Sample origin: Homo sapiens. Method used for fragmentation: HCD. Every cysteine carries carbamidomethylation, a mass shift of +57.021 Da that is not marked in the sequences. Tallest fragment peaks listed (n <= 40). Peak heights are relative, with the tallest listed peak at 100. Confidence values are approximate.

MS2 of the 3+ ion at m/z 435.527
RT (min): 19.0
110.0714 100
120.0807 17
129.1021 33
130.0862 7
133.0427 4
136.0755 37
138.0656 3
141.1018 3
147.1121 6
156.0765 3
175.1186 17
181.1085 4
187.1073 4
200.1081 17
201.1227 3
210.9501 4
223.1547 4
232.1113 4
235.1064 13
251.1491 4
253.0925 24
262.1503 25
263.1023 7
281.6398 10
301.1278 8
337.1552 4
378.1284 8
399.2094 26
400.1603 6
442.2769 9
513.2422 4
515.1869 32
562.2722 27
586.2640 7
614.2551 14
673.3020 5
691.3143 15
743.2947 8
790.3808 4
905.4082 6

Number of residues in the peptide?
10 residues in total.

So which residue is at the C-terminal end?
Arginine (R).

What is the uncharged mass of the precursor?
It is 1303.559 Da, since (m/z − 1.00728) × 3 gives that value.

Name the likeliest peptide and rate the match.
HDFDVEYHSR
Estimated confidence: firm, 99%
Other contenders: none found

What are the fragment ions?
110.0714 = Imm-H; 136.0755 = Imm-Y; 515.1869 = b4+; 562.2722 = y4+; 399.2094 = y3+; 262.1503 = y2+; 253.0925 = b2+; 200.1081 = y3++; 175.1186 = y1+; 120.0807 = Imm-F; 691.3143 = y5+; 614.2551 = b5+; 235.1064 = int(DF-CO); 281.6398 = y4++; 378.1284 = int(DFD); 301.1278 = int(YH); 743.2947 = b6+; 263.1023 = int(DF); 586.2640 = a5+; 905.4082 = y7+; 400.1603 = b3+; 673.3020 = y5-H2O+; 790.3808 = y6+; 337.1552 = y5-H2O++

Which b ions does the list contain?
b2, b3, b4, b5 and b6.

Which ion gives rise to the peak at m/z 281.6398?
mz=281.6398; ion=y4++; description=the last 4 residues (YHSR), charge 2+